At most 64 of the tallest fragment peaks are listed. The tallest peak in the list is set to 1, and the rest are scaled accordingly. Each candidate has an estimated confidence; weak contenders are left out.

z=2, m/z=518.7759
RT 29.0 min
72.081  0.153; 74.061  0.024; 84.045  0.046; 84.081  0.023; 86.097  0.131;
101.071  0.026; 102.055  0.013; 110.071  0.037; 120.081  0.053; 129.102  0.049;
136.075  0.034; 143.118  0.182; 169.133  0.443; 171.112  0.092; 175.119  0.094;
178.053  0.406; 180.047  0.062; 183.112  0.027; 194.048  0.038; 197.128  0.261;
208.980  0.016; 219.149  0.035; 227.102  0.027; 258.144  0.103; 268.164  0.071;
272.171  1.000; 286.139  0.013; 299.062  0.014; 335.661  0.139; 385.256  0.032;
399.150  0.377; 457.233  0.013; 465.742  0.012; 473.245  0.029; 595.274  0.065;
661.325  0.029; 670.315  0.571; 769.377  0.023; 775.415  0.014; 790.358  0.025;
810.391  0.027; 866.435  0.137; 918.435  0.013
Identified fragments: 175.12 [y1], 272.17 [y2], 670.32 [y6], 335.66 [y6^2], 769.38 [y7], 866.44 [y8], 171.11 [b2], 268.16 [b3], 143.12 [a2], 169.13 [internal-VP-CO], 197.13 [internal-VP], 227.10 [internal-PE], 399.15 [internal-PEGD], 595.27 [internal-PVPEGD], 72.08 [imm. V], 84.05 [imm. E-H2O], 102.06 [imm. E]
Call: AVPVPEGDPR, probability 99%
Modifications: none
Theoretical neutral mass: 1035.5349 Da
Error: +2.3 ppm
Precursor neutral mass: 1035.537 Da
Order taken from the database: A1-V2, P5-D8

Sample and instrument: The sample under study is from Amycolatopsis mediterranei S699. Conditions of this sample: material: cells. Peptides were produced with trypsin as the protease. The mass spectrometer was Q Exactive.